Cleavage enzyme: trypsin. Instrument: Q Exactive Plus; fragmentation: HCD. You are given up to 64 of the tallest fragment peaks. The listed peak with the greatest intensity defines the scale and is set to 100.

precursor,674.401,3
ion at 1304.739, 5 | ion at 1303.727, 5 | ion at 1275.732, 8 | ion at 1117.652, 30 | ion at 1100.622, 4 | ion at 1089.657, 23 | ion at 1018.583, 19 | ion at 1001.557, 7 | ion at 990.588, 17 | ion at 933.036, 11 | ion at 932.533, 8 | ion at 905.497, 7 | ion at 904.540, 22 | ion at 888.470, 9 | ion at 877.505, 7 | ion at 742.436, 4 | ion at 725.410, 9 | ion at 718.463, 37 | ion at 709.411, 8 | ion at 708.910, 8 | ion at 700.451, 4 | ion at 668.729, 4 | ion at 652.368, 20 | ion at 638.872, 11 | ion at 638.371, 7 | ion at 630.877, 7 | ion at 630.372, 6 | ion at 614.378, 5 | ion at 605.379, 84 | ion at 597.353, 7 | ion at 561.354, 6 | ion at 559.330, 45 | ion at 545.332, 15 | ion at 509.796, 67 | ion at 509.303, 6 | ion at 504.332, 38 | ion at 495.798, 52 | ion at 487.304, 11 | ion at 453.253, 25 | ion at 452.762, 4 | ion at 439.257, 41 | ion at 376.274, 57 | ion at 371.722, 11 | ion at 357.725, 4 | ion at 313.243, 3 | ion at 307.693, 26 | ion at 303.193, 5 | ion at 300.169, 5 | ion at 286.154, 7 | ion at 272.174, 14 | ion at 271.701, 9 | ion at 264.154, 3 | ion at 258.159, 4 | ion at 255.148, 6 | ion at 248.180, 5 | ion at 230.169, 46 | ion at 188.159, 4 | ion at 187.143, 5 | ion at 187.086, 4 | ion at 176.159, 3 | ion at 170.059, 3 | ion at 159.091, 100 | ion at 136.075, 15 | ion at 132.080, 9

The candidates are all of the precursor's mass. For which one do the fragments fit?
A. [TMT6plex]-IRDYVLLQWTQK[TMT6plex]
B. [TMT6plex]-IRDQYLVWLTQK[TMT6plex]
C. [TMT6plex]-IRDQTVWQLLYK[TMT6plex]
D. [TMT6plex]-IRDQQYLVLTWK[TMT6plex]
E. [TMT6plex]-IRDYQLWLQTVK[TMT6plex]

Which one? B, [TMT6plex]-IRDQYLVWLTQK[TMT6plex]. Count the b and y ions that match: 7 for A, 19 for B, 5 for C, 5 for D and 7 for E.

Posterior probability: 0.99
Interpreted peaks: immonium W (159.091), y_3 (605.379), b_6++ (509.796), y_1 (376.274), intact tag (230.169), b_7++ (559.330), y_2 (504.332), y_4 (718.463), b_7 (1117.652), b_3++ (307.693), b_5++ (453.253), a_7 (1089.657), y_5 (904.540), b_8++ (652.368), b_6 (1018.583), a_6 (990.588), immonium Y (136.075), internal WL-CO (272.174), b_4++ (371.722), y_2-NH3 (487.304), b_5-NH3 (888.470), b_4-NH3 (725.410), b_9++ M+1 (709.411), a_8 (1275.732), b_9++ (708.910), a_5 (877.505), internal VW (286.154), b_6-NH3 (1001.557), b_5 (905.497), b_3-NH3 (597.353), b_8 M+1 (1304.739), b_3 (614.378), b_8 (1303.727), internal WL (300.169), y_3++ (303.193), p-NH3+++ (668.729), b_7-NH3 (1100.622), internal VW-CO (258.159), b_4 (742.436), y_4-H2O (700.451)